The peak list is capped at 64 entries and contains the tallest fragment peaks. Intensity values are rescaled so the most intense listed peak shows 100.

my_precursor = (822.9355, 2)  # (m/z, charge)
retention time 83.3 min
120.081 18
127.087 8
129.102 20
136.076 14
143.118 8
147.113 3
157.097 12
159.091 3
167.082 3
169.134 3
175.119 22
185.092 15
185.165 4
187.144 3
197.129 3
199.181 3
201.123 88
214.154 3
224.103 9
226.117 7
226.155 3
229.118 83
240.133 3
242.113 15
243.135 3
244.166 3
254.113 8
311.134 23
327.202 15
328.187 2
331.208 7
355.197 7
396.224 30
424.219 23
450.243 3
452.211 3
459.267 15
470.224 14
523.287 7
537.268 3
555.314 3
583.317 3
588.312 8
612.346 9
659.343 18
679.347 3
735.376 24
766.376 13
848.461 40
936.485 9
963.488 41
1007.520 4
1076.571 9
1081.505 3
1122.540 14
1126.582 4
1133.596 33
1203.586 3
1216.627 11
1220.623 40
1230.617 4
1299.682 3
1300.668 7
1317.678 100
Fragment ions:
  175.119 y1
  331.208 y3
  459.267 y4
  588.312 y5
  735.376 y6
  848.461 y7
  963.488 y8
  1076.571 y9
  1133.596 y10
  1220.623 y11
  1317.678 y12
  659.343 y12^2+
  229.118 b2
  328.187 b3
  201.123 a2
  129.102 int(GV-CO)
  157.097 int(GV)
  167.082 int(PS-H2O)
  169.134 int(VP-CO)
  185.092 int(PS)
  197.129 int(VP)
  224.103 int(PSG-H2O)
  242.113 int(PSG)
  355.197 int(PSGL)
  470.224 int(PSGLD)
  120.081 imm(F)
What it could be:
#1 DLVPSGLDLFEQGVR (near certain, 99%)
Molecular formula: C73H117N19O24
Mass error: +2.8 ppm
Bond coverage: 12 of 14
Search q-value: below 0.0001
Source protein: Sulfide:quinone oxidoreductase, mitochondrial (DPMN_095650, A0A9D4L8D2)
Residues: 89-103
Organism: Dreissena polymorpha

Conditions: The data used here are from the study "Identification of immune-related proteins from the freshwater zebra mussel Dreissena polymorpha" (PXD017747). In terms of species, the sample is from Dreissena polymorpha. enzyme=trypsin. The experiment used Q Exactive HF as its mass spectrometer.